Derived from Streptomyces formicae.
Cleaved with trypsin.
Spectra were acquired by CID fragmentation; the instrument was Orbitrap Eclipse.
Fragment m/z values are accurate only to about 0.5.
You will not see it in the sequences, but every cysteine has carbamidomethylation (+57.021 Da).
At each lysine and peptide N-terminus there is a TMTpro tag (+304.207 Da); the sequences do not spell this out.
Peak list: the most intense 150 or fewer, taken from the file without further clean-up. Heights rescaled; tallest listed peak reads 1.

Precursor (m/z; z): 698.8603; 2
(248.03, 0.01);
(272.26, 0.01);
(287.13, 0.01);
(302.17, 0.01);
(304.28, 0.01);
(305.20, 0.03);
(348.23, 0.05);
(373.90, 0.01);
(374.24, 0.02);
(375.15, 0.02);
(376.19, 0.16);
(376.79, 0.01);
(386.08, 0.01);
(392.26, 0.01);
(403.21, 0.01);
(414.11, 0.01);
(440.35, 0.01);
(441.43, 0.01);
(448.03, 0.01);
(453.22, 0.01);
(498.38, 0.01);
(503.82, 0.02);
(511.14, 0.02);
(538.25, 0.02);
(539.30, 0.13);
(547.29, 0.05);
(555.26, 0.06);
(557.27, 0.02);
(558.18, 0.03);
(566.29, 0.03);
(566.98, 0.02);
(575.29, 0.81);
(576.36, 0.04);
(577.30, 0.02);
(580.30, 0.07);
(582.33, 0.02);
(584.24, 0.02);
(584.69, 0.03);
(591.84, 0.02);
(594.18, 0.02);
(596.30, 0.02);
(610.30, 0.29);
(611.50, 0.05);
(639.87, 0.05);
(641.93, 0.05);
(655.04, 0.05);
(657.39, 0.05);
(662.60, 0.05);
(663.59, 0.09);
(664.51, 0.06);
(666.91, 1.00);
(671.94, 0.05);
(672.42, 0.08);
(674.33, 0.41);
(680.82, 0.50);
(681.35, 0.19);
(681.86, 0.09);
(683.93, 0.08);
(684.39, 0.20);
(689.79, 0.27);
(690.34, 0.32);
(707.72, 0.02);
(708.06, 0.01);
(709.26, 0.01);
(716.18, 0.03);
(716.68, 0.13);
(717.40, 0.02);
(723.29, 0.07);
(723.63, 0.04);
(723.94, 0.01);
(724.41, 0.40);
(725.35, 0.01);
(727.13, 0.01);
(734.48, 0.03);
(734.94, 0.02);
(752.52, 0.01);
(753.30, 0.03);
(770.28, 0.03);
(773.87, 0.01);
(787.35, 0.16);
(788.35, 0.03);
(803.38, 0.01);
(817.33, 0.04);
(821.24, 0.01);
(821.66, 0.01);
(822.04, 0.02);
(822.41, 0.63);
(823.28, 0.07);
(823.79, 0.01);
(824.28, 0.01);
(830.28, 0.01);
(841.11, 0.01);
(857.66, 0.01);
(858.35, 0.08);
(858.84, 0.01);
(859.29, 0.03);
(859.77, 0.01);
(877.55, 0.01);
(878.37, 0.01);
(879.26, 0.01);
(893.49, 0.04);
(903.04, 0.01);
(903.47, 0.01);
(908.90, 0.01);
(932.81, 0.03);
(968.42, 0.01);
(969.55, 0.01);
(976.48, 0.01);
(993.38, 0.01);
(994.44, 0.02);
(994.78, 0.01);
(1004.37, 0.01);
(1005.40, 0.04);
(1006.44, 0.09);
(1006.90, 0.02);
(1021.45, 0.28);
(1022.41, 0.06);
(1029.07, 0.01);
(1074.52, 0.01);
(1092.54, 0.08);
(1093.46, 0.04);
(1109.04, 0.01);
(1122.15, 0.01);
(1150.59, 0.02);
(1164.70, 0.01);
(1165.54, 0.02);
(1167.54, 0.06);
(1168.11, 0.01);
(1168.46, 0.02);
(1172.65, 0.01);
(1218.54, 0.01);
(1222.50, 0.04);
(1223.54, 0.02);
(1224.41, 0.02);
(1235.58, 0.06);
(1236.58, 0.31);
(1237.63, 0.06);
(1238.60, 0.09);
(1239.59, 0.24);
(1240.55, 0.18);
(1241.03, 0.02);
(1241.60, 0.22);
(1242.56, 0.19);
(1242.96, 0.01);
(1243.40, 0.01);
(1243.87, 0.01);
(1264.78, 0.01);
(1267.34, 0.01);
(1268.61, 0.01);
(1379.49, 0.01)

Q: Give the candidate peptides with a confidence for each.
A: AYAPDATNNR
Chance of being right: 99%
Close rivals: -

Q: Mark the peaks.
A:
* 575.29 = y5
* 690.34 = y6
* 787.35 = y7
* 858.35 = y8
* 1021.45 = y9
* 376.19 = b1
* 539.30 = b2
* 610.30 = b3
* 822.41 = b5
* 893.49 = b6
* 1222.50 = b9
* 557.27 = y5-H2O
* 558.18 = y5-NH3
* 770.28 = y7-NH3
* 348.23 = a1
* 582.33 = a3
* 689.79 = precursor-H2O^2
* 576.36 = y5+i
* 788.35 = y7+i
* 823.28 = b5+i
* 1022.41 = y9+i
* 1223.54 = b9+i

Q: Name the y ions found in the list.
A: y5, y6, y7, y8 and y9.